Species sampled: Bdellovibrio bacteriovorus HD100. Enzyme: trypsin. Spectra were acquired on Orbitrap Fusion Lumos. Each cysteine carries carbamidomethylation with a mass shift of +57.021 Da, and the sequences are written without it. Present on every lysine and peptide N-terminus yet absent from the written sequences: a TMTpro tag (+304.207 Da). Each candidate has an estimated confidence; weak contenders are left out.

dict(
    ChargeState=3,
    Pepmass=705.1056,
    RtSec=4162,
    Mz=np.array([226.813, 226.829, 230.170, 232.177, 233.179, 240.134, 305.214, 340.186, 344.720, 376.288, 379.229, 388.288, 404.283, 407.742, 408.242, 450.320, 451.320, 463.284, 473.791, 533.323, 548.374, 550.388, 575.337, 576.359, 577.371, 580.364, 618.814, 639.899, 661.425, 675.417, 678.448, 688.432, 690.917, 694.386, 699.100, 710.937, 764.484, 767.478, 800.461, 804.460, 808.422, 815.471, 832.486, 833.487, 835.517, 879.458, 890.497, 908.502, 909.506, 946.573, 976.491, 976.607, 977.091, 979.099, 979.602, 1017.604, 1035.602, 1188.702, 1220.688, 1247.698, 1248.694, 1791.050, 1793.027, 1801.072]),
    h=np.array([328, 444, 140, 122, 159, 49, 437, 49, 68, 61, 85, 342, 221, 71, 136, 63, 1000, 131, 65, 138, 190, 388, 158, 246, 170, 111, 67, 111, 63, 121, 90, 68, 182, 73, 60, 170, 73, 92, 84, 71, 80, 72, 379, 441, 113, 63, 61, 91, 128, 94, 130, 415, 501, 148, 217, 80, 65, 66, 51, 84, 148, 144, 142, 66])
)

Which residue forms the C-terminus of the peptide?
Lysine [K].

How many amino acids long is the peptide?
Its length is 11 residues.

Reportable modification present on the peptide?
Modifications to report: none.

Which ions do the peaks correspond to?
305.21 -> cleaved tag | 376.29 -> a1 | 404.28 -> b1 | 451.32 -> y1 | 533.32 -> b2 | 580.36 -> y2 | 639.90 -> b6++ | 675.42 -> b7++ | 699.10 -> precursor-H2O+++ | 710.94 -> b8++ | 764.48 -> y4 | 767.48 -> b9++ | 835.52 -> y5 | 1035.60 -> y7

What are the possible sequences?
#1 VELKAEAALEK - firm, 99%